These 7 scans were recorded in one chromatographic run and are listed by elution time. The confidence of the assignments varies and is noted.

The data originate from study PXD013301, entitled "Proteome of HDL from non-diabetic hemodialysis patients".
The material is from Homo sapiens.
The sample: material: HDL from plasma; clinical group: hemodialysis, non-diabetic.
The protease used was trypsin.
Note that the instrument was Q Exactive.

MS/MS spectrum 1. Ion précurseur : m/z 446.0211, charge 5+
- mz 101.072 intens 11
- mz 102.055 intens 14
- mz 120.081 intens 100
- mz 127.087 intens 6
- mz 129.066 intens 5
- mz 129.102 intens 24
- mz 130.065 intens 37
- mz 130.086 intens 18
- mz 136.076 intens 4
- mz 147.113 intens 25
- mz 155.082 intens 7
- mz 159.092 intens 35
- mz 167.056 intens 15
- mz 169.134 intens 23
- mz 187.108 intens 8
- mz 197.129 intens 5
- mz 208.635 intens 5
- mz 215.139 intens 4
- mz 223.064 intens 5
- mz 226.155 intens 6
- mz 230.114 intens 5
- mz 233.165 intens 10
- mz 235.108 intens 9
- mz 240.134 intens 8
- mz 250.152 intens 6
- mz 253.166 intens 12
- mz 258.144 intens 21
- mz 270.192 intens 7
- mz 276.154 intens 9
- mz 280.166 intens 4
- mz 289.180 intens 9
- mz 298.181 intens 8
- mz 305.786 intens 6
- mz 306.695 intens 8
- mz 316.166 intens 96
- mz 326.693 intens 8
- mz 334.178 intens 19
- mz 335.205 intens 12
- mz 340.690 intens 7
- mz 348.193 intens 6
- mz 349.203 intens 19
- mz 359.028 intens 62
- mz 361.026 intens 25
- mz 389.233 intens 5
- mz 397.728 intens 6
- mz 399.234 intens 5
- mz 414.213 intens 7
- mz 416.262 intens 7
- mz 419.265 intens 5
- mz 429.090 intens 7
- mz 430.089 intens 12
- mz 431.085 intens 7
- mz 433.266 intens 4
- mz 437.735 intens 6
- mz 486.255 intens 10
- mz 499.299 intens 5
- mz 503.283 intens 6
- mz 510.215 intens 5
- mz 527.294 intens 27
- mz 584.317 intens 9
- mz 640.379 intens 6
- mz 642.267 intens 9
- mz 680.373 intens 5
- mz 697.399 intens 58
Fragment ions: y1 (147.113), y2 (276.154), y4 (503.283), y5 (642.267), b2 (270.192), b3 (399.234), b4 (527.294), b5 (640.379), b6 (697.399), b6²⁺ (349.203), b7²⁺ (397.728), y1-H2O (129.102), y1-NH3 (130.086), y2-H2O (258.144), y4-NH3 (486.255), b2-NH3 (253.166), b2-NH3²⁺ (127.087), b6-NH3 (680.373), b6-NH3²⁺ (340.690), a4 (499.299), int GP (155.082), int PV-CO (169.134), int PV (197.129), int TQ (230.114), int REQ (414.213), Imm-Q (101.072), Imm-E (102.055), Imm-F (120.081), Imm-W (159.092)
Ranked matches:
  LREQLGPVTQEFWDNLEK plus an aluminium ion in place of three protons (+23.958 Da), site not determined [fairly confident]
Protein match: Apolipoprotein A-I (APOA1, P02647)

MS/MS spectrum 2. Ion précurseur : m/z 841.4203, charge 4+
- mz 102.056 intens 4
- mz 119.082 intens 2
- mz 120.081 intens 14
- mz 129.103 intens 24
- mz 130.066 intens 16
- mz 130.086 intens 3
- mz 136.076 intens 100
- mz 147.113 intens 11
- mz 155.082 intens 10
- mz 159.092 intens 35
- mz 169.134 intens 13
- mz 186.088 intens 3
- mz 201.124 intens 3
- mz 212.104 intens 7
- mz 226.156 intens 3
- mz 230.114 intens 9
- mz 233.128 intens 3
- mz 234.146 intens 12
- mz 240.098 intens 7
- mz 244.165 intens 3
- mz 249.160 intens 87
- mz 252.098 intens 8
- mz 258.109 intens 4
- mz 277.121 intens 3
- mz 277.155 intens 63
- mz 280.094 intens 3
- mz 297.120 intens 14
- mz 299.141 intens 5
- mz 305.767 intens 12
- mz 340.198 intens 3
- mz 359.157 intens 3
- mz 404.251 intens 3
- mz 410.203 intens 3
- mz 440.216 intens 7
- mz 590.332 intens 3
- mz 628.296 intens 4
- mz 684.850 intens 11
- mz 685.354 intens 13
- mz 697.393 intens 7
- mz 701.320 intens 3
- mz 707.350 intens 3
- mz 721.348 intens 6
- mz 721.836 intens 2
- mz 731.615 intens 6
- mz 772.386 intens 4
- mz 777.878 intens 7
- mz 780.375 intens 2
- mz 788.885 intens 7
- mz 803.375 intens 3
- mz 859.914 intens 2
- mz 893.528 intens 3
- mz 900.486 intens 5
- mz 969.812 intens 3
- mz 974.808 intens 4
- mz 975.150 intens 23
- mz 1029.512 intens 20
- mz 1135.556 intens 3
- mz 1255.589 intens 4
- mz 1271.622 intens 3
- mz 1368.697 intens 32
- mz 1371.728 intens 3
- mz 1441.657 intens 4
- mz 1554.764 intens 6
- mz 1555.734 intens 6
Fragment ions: y1 (147.113), y2 (234.146), y4 (404.251), y5 (590.332), y8 (1029.512), y10 (1271.622), y11 (1368.697), y11²⁺ (684.850), y24³⁺ (974.808), b2 (277.155), b3 (440.216), y1-H2O (129.103), y1-NH3 (130.086), b25-H2O²⁺ (1555.734), a2 (249.160), int LS (201.124), int PN (212.104), int PNK (340.198), Imm-E (102.056), Imm-F (120.081), Imm-Y (136.076), Imm-W (159.092), y11²⁺ 13C (685.354), y24³⁺ 13C (975.150)
Ranked matches:
  LYYPSQDNDRLDTLWIPNKEYFWGLSK selected as M+1 [fairly confident]
Protein match: Platelet-activating factor acetylhydrolase (PLA2G7, Q13093)
Residues whose order the peaks leave open: L1-Y2, P4-I16, N18-K19, E20-F22, G24-L25

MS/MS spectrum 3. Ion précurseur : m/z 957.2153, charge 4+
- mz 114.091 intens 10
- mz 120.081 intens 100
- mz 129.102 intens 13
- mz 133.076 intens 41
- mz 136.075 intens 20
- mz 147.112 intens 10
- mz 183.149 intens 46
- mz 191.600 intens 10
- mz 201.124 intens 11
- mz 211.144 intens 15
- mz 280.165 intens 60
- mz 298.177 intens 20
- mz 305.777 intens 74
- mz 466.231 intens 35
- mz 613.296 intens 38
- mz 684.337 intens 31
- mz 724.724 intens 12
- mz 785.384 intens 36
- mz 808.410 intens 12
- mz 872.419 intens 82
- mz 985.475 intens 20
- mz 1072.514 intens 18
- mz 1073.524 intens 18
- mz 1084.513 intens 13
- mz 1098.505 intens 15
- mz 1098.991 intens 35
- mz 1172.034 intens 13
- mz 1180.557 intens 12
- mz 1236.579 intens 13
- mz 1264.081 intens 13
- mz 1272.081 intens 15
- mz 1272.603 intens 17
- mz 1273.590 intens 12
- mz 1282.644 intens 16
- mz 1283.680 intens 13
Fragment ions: y1 (147.112), y4 (466.231), y5 (613.296), y6 (684.337), y7 (785.384), y8 (872.419), y10 (1072.514), b10 (1180.557), b19²⁺ (1098.505), b20²⁺ (1172.034), b22²⁺ (1272.081), y1-H2O (129.102), int PL-CO (183.149), int LS (201.124), int PL (211.144), int LSP-H2O (280.165), int LSP (298.177), Imm-F (120.081), Imm-Y (136.075), y10 13C (1073.524)
Ranked matches:
  FATTFYQHLADSKNDNDNIFLSPLSISTAFAM[Oxidation]TK selected as M+1 [tentative]
  FATTFYQHLADSKNDN[Deamidated]DNIFLSPLSISTAFAM[Oxidation]TK [doubtful]
  FATTFYQHLADSKN[Deamidated]DNDNIFLSPLSISTAFAM[Oxidation]TK [doubtful]
  FATTFYQHLADSKNDNDN[Deamidated]IFLSPLSISTAFAM[Oxidation]TK [doubtful]

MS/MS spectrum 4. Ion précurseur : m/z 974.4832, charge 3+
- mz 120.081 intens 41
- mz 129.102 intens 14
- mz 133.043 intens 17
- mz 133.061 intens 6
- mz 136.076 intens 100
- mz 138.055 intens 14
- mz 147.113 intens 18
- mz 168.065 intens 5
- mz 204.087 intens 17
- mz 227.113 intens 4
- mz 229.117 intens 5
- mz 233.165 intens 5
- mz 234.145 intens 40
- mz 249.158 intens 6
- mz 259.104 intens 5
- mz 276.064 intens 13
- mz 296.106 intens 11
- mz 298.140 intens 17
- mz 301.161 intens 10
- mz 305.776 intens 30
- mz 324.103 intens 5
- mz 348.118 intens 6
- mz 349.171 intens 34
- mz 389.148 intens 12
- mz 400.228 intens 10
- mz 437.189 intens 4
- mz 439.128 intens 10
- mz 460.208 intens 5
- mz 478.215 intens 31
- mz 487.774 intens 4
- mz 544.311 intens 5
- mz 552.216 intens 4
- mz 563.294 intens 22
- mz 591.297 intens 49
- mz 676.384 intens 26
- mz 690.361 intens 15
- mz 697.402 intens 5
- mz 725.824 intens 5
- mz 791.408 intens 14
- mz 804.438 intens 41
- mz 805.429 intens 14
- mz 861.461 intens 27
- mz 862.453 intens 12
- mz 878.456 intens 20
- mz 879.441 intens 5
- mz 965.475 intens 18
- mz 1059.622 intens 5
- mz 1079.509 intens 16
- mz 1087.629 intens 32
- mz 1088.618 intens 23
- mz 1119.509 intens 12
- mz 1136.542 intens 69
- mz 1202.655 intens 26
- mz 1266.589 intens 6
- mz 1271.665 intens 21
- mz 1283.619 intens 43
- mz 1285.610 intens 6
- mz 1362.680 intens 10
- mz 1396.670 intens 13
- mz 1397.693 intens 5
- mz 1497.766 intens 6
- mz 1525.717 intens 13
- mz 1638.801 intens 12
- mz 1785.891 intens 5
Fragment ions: y1 (147.113), y2 (234.145), y3 (349.171), y4 (478.215), y5 (591.297), y6 (690.361), y7 (791.408), y8 (878.456), y9 (965.475), y10 (1079.509), y11 (1136.542), y12 (1283.619), y13 (1396.670), b2 (301.161), b3 (400.228), b4 (563.294), b5 (676.384), b6 (804.438), b7 (861.461), b8²⁺ (487.774), b9 (1087.629), b9²⁺ (544.311), b10 (1202.655), b11 (1362.680), b12 (1525.717), b13 (1638.801), b14 (1785.891), y1-H2O (129.102), y4-H2O (460.208), y11-NH3 (1119.509), y12-NH3 (1266.589), a9 (1059.622), int ID (229.117), int GNS (259.104), int DC[Carbamidomethyl] (276.064), int C[Carbamidomethyl]Y-CO (296.106), int C[Carbamidomethyl]Y (324.103), int IDC[Carbamidomethyl] (389.148), int DC[Carbamidomethyl]Y (439.128), Imm-F (120.081), Imm-C(cam) (133.043), Imm-Y (136.076)
Ranked matches:
  [Carbamidomethyl]-SRVYLQGLIDC[Carbamidomethyl]YLFGNSSTVLEDSK [leaning]

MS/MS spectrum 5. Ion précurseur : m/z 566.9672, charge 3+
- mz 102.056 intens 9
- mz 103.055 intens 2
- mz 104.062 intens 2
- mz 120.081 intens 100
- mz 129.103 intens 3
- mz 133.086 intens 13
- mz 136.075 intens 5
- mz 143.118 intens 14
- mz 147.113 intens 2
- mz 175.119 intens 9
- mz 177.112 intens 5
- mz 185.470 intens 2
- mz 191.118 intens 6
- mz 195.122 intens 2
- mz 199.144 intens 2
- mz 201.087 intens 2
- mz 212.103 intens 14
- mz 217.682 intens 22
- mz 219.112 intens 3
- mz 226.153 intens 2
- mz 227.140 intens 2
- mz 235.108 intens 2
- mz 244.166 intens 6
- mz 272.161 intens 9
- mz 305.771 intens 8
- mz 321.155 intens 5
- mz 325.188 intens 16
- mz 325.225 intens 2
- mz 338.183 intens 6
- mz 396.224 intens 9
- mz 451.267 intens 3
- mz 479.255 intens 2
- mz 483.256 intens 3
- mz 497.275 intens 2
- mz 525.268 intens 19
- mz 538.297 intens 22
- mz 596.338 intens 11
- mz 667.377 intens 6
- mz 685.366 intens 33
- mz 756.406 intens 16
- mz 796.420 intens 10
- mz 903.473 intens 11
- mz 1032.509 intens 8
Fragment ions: y1 (175.119), y2 (338.183), y3 (451.267), y4 (538.297), y5 (685.366), y6 (756.406), y7 (903.473), y8 (1032.509), b2 (272.161), b4 (483.256), b5 (596.338), b6 (667.377), b7 (796.420), y2-NH3 (321.155), a1 (143.118), a2 (244.166), int FA-CO (191.118), int AE (201.087), int PN (212.103), int FA (219.112), int FS (235.108), int PNL (325.188), int PNLA (396.224), int PNLAE (525.268), Imm-E (102.056), Imm-F (120.081), Imm-Y (136.075)
Ranked matches:
  [Carbamidomethyl]-ITPNLAEFAFSLYR [leaning]

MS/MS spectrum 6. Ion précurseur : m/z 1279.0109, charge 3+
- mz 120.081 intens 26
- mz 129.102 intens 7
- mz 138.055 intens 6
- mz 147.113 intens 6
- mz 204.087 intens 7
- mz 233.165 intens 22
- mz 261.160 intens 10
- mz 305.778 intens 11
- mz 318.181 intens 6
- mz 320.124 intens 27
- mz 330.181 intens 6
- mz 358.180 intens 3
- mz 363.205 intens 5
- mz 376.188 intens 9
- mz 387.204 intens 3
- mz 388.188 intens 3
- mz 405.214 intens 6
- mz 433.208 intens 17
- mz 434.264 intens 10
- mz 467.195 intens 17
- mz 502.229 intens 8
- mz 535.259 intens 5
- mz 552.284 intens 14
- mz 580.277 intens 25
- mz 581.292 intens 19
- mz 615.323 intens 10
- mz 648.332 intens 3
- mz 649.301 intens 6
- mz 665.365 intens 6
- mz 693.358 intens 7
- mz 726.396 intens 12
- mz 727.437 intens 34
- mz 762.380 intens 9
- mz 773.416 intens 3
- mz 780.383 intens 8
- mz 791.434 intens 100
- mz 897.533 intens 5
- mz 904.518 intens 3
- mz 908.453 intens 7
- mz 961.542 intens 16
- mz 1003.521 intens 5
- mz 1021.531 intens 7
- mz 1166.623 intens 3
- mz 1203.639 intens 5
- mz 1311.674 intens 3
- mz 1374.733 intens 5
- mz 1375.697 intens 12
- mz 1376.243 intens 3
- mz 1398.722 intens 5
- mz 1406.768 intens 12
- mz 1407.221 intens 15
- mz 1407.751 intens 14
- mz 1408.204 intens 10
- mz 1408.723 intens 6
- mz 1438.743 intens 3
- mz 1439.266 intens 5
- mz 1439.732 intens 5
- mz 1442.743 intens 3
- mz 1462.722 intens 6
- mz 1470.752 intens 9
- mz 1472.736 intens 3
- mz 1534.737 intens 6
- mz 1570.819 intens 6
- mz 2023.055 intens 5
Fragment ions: y1 (147.113), y4 (434.264), y5 (581.292), y7 (791.434), y8 (904.518), y9 (961.542), y11 (1203.639), y13 (1375.697), y14 (1462.722), y29²⁺ (1470.752), y31²⁺ (1570.819), b2 (261.160), b3 (376.188), b4 (433.208), b5 (580.277), b6 (693.358), b7 (780.383), b10 (1021.531), y1-H2O (129.102), y7-CH4SO (727.437), y7-H2O (773.416), y14-CH4SO (1398.722), b3-H2O (358.180), b7-H2O (762.380), b10-H2O (1003.521), a2 (233.165), a4 (405.214), a5 (552.284), a6 (665.365), int GFI (318.181), int DGF (320.124), Imm-F (120.081)
Ranked matches:
  FIDGFISLGAPWGGSIKPMLVLASGDNQGIPIM[Oxidation]SSIK selected as M+2 [fairly confident]
Protein match: Phosphatidylcholine-sterol acyltransferase (LCAT, P04180)
Residues whose order the peaks leave open: F1-I2, G9-A10, P11-A23, G25-D26, N27-Q28, P31-I32, S34-I36

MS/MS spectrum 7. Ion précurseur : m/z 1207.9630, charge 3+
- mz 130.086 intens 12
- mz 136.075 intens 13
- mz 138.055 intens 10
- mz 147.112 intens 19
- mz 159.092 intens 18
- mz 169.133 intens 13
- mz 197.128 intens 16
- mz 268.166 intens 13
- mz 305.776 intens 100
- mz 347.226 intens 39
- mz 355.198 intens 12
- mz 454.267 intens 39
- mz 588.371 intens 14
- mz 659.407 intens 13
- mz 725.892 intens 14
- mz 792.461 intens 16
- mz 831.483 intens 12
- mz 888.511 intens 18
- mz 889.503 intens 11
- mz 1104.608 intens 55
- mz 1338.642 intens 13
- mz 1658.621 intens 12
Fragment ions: y1 (147.112), y3 (347.226), y5 (588.371), y6 (659.407), y8 (831.483), y9 (888.511), b4 (355.198), b5 (454.267), b9 (792.461), y1-NH3 (130.086), int PV-CO (169.133), int PV (197.128), int PVA (268.166), Imm-Y (136.075), Imm-W (159.092)
Ranked matches:
  VTGPVPGALGAALWEAGSPVAFYASFSEGTAALQTVK selected as M+1 [fairly confident]
Protein match: Multimerin-2 (MMRN2, Q9H8L6)
Residues whose order the peaks leave open: V1-P4, P6-L9, G10-E28, T30-A31, L33-Q34, T35-V36